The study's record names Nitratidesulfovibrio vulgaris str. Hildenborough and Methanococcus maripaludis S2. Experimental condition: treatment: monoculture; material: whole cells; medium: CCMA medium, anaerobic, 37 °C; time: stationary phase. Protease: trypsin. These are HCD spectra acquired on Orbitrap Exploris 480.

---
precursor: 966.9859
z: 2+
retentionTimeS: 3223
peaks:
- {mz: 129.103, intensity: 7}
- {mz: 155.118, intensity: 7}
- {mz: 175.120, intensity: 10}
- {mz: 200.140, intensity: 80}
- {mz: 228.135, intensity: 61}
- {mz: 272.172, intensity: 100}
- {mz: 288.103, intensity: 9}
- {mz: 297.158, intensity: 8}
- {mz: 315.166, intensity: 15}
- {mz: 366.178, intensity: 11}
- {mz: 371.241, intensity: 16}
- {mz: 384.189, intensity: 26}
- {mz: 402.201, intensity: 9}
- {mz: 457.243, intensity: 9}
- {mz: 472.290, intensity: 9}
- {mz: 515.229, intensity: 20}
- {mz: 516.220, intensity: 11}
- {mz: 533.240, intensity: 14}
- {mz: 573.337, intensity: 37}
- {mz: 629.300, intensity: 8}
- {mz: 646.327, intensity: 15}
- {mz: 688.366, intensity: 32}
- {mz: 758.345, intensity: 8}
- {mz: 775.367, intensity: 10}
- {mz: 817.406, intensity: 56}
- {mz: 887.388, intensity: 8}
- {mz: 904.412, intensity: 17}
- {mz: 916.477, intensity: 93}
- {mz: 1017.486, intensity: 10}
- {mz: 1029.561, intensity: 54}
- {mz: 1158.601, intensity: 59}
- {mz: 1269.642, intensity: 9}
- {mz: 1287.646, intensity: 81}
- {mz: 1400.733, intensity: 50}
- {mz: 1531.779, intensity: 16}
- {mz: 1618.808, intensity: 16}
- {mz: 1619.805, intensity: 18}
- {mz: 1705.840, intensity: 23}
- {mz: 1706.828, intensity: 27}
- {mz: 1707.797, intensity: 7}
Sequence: NISSMLEEIVEDTTVPR, probability 0.99
PTMs: none
Monoisotopic mass: 1931.9510 Da
Precursor mass error: +3.2 ppm
Explained intensity: 92%
Backbone bonds with an ion: 15 of 16
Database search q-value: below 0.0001
Protein: UPF0147 protein MMP1188 (MMP1188, Q6LY05)
Organism: Methanococcus maripaludis
Order not shown by the fragments: N1-I2
Peaks accounted for: y2 272.172, y8 916.477, y11 1287.646, a2 200.140, b2 228.135, y10 1158.601, y7 817.406, y9 1029.561, y12 1400.733, y5 573.337, y6 688.366, b4-H2O 384.189, y15 1705.840, b5-H2O 515.229, y14 isotope 1619.805, b8 904.412, y14 1618.808, y13 1531.779, y3 371.241, b6 646.327, b3 315.166, b5 533.240, b9 1017.486, y1 175.120, b7 775.367, b4 402.201, y4 472.290, y11-H2O 1269.642, b8-NH3 887.388, b6-NH3 629.300, b3-H2O 297.158, b7-NH3 758.345